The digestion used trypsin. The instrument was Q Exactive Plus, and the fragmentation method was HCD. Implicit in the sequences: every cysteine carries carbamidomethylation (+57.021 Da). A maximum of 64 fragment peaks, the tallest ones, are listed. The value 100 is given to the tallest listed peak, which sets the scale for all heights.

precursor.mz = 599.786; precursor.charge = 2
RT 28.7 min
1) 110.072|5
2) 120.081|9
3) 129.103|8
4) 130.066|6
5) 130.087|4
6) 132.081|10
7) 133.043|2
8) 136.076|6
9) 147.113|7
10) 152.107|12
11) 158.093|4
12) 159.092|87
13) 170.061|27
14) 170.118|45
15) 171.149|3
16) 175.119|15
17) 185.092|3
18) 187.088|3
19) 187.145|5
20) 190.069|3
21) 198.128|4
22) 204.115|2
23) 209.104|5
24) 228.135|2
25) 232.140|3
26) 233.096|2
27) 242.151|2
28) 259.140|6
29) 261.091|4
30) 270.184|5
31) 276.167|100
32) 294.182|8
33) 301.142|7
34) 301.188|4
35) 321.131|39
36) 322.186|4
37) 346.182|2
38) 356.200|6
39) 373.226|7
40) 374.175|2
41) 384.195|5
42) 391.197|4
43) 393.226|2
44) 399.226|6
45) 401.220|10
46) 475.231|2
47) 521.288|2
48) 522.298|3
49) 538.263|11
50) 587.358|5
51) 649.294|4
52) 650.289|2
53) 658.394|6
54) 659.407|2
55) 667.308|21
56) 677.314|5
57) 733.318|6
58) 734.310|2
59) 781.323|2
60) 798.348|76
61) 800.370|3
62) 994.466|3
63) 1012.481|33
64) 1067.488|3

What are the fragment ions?
175.119 y1; 276.167 y2; 391.197 y3; 538.263 y4; 667.308 y5; 798.348 y6; 1012.481 y7; 401.220 b2; 158.093 y1-NH3; 259.140 y2-NH3; 649.294 y5-H2O; 781.323 y6-NH3; 994.466 y7-H2O; 384.195 b2-NH3; 373.226 a2; 233.096 ME-CO internal; 261.091 ME internal; 346.182 K[+86.0368]M internal; 120.081 Imm-F; 159.092 Imm-W

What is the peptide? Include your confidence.
WK[+86.0368]MEFDTR
Posterior probability: 90%

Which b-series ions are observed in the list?
b2.